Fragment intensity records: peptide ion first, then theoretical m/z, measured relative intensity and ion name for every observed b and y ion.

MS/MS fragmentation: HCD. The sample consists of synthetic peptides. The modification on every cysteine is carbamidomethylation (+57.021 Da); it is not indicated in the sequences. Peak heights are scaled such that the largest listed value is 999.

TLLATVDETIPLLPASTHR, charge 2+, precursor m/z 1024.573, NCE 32
175.119;40 = y1
215.139;130 = b2
312.178;20 = y2
328.223;100 = b3
399.260;40 = b4
413.226;10 = y3
500.308;20 = b5
599.376;30 = b6
668.347;340 = y6
714.403;20 = b7
781.432;60 = y7
825.446;40 = y15^2+
894.516;20 = y8
944.494;10 = b9
991.568;999 = y9
1104.652;120 = y10
1205.700;160 = y11
1334.743;110 = y12
1449.770;230 = y13
1548.838;100 = y14
1649.886;90 = y15
1720.923;30 = y16

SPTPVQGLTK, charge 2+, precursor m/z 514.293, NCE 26
147.113;40 = y1
185.092;250 = b2
248.160;30 = y2
286.140;180 = b3
323.200;10 = y6^2+
371.727;230 = y7^2+
418.266;50 = y4
422.250;290 = y8^2+
470.777;180 = y9^2+
482.261;10 = b5
546.325;80 = y5
645.393;80 = y6
742.446;999 = y7
780.425;10 = b8
843.493;270 = y8

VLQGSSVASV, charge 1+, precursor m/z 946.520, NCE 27
205.118;45 = y2
213.160;104 = b2
276.155;75 = y3
341.218;358 = b3
375.224;45 = y4
398.240;209 = b4
462.256;75 = y5
485.272;432 = b5
549.288;89 = y6
572.304;581 = b6
606.309;313 = y7
671.372;895 = b7
734.368;641 = y8
742.409;999 = b8
829.441;418 = b9
847.452;89 = y9

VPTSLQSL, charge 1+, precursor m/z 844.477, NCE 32
197.128;697 = b2
298.176;552 = b3
385.208;421 = b4
460.277;158 = y4
713.383;592 = b7
745.409;999 = y7

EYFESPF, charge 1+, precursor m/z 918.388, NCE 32
166.086;30 = y1
263.139;999 = y2
293.113;390 = b2
350.171;280 = y3
440.182;140 = b3
569.224;40 = b4
656.256;30 = b5

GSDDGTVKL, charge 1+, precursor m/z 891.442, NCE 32
260.197;999 = y2
359.265;299 = y3
375.115;237 = b4
432.136;113 = b5
460.313;93 = y4
517.334;433 = y5
533.184;494 = b6
632.252;268 = b7
632.361;216 = y6
760.347;103 = b8

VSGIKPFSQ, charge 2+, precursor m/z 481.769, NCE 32
147.076;270 = y1
187.108;330 = b2
234.108;270 = y2
244.129;50 = b3
357.213;30 = b4
381.177;30 = y3
478.230;999 = y4
582.361;10 = b6
606.325;390 = y5
719.409;50 = y6
729.429;70 = b7
776.430;500 = y7
816.461;60 = b8
863.462;779 = y8

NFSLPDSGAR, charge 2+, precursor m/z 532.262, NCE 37
175.119;110 = y1
262.119;350 = b2
301.648;100 = y6^2+
303.178;30 = y3
349.151;100 = b3
390.210;769 = y4
505.237;80 = y5
602.289;999 = y6
715.373;200 = y7
802.405;719 = y8
949.474;20 = y9

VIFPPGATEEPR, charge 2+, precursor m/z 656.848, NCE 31
175.119;10 = y1
213.160;220 = b2
272.172;170 = y2
360.228;20 = b3
401.214;20 = y3
428.712;250 = y8^2+
477.238;999 = y9^2+
550.772;40 = y10^2+
631.305;20 = y5
702.342;20 = y6
759.363;90 = y7
856.416;490 = y8
953.469;380 = y9
1100.537;110 = y10

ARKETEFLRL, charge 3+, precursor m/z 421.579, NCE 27
132.102;30 = y1
228.146;60 = b2
243.145;100 = b4^2+
274.681;90 = y4^2+
288.203;150 = y2
293.669;120 = b5^2+
356.240;100 = b3
358.190;170 = b6^2+
389.727;30 = y6^2+
401.287;480 = y3
431.725;80 = b7^2+
485.283;160 = b4
488.267;20 = b8^2+
518.295;20 = y8^2+
548.355;999 = y4
566.317;30 = b9^2+
586.331;60 = b5
677.398;290 = y5
715.373;70 = b6
778.446;80 = y6

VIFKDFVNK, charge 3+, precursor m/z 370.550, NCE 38
147.113;350 = y1
213.160;80 = b2
261.156;999 = y2
360.224;290 = y3
375.711;50 = y6^2+
449.245;10 = y7^2+
507.293;240 = y4
622.320;400 = y5
750.414;180 = y6
897.483;40 = y7

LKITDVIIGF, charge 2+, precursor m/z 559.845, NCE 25
166.086;480 = y1
223.108;999 = y2
242.186;60 = b2
336.192;320 = y3
355.270;30 = b3
392.252;50 = b7^2+
448.794;40 = b8^2+
449.276;80 = y4
456.318;40 = b4
477.305;30 = b9^2+
548.344;20 = y5
571.345;60 = b5
670.413;270 = b6
783.497;719 = b7
896.582;559 = b8
953.603;200 = b9